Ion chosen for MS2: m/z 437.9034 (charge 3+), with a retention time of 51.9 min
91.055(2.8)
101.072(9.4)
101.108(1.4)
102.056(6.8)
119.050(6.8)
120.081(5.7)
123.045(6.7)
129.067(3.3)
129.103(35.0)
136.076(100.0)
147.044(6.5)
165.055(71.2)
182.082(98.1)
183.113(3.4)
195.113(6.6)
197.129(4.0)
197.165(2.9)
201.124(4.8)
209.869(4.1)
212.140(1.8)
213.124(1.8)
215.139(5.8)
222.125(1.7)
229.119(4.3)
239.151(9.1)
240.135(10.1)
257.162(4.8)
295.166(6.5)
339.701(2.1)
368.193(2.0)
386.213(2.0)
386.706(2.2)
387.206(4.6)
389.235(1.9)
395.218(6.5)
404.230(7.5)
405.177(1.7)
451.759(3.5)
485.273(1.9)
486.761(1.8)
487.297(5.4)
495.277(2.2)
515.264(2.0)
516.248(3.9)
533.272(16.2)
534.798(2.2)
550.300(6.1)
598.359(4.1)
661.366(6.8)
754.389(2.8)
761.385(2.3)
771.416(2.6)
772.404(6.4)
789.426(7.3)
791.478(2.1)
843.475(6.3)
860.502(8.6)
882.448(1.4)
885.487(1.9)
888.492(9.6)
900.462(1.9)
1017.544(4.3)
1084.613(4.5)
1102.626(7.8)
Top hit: KQFEKQVELY [confident]
Modified residues: none; Monoisotopic mass: 1310.6871 Da; Precursor mass error: +1.0 ppm; Explained intensity: 61%; Backbone bonds with an ion: 8 of 9; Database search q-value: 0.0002; Species: Homo sapiens; Residues the ladder does not order: K1-Q2
Interpreted peaks: 101.07 = Imm-Q, 101.11 = a1+, 102.06 = Imm-E, 120.08 = Imm-F, 136.08 = Imm-Y, 182.08 = y1+, 201.12 = internal VE-CO, 229.12 = internal VE, 239.15 = b2-H2O+, 240.14 = b2-NH3+, 257.16 = b2+, 295.17 = y2+, 386.71 = b6-NH3++, 387.21 = b3-NH3+, 395.22 = b6++, 404.23 = b3+, 405.18 = internal QFE, 485.27 = internal EKQV, 515.26 = b4-H2O+, 516.25 = b4-NH3+, 533.27 = b4+, 661.37 = b5+, 771.42 = b6-H2O+, 772.40 = b6-NH3+, 789.43 = b6+, 860.50 = a7+, 888.49 = b7+, 1017.54 = b8+

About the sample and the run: Sample source (organism): Homo sapiens. Experimental condition: material: ovarian tumor tissue; clinical group: high-grade serous ovarian carcinoma; extract: MHC class I immunoprecipitated peptides (W6/32). Enzyme field: none; sample not digested. The mass spectrometer used for acquisition was Q Exactive HF.